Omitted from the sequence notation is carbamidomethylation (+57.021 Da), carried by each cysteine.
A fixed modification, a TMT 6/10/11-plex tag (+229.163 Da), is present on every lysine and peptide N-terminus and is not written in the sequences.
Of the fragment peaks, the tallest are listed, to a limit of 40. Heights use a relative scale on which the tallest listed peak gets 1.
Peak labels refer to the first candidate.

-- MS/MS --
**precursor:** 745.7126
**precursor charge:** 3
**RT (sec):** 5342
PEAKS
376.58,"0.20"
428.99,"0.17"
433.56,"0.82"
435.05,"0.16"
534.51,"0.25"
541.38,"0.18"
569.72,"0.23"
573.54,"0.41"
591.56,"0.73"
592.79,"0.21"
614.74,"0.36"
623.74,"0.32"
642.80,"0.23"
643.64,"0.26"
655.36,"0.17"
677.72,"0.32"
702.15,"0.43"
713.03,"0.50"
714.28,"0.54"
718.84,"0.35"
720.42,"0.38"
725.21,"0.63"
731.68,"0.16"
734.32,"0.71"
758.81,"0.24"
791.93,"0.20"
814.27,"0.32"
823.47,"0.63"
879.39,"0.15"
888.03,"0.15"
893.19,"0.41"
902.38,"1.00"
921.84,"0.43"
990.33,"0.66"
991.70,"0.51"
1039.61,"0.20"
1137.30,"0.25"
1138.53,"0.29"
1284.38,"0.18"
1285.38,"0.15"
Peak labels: y(1) +K = 376.58; y(2) +G = 433.56; y(3) +T = 534.51; y(9)++ = 623.74; b(8)++ = 569.72; b(9)++ +M(+15.99) = 642.80; b(14)++ = 902.38; b(14)-H2O++ = 893.19; y(4) or b(3) = 591.56; y(5) or b(4) = 720.42; y(12)++ or b(11)++ = 758.81
Call: VVYENGVFM(+15.99)CAEGTGK
Estimated probability: 99%
Chemical formula: C92[13C]8H157N21[15N]2O30S2; Error: +1.9 ppm; Matched intensity: 33%; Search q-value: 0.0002

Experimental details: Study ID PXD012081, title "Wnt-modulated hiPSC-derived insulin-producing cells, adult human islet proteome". The sample derives from Homo sapiens. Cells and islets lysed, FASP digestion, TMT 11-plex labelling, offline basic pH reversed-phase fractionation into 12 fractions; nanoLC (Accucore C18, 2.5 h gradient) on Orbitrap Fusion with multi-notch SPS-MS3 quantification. Conditions of this sample: run type: fraction series; material: hiPSC-derived pancreatic endocrine cells and adult pancreatic islets (mixed in TMT pool); extract: basic pH reversed-phase peptide fraction. Peptides were produced with trypsin as the protease. The instrument in this experiment was Orbitrap Fusion; ions were fragmented by CID. Fragment m/z values are accurate only to about 0.5.